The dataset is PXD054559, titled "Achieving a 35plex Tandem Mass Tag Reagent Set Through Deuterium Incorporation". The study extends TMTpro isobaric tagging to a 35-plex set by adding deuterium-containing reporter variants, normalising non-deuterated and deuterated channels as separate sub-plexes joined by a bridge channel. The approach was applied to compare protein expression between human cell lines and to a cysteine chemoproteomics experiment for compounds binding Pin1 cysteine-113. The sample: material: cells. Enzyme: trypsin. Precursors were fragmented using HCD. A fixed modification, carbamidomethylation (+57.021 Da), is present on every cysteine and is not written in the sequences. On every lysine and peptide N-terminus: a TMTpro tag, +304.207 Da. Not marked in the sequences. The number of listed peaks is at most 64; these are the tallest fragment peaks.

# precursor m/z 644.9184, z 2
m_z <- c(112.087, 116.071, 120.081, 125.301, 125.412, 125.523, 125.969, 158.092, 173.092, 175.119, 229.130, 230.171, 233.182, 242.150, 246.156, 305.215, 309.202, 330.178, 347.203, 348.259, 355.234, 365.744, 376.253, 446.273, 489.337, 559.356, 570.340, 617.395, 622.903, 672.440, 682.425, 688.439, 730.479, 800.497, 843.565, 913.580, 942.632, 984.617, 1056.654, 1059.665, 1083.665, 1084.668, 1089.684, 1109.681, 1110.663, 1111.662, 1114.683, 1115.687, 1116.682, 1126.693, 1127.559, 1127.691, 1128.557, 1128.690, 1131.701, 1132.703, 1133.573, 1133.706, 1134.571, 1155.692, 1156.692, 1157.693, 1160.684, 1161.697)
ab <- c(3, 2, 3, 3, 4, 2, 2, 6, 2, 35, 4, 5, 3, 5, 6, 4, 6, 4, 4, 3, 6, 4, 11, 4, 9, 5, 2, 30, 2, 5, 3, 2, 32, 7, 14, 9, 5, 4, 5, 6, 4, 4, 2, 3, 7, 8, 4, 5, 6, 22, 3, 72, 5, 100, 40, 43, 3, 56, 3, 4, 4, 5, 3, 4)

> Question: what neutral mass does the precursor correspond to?
1287.822 Da, obtained as 2 × (m/z − 1.00728).

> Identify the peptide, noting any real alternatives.
ALQLIVTAR [99%]

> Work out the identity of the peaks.
R-NH3 immonium at 112.087, y1-NH3 at 158.092, y1 at 175.119, y2-NH3 at 229.130, y2 at 246.156, intact tag at 305.215, y3-NH3 at 330.178, y3 at 347.203, a1 at 348.259, internal LQL at 355.234, b1 at 376.253, y4 at 446.273, b2 at 489.337, y5 at 559.356, b3 at 617.395, y6 at 672.440, b4 at 730.479, y7 at 800.497, b5 at 843.565, y8 at 913.580, b6 at 942.632

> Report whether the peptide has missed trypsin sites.
Count: 0.

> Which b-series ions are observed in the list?
b1, b2, b3, b4, b5 and b6.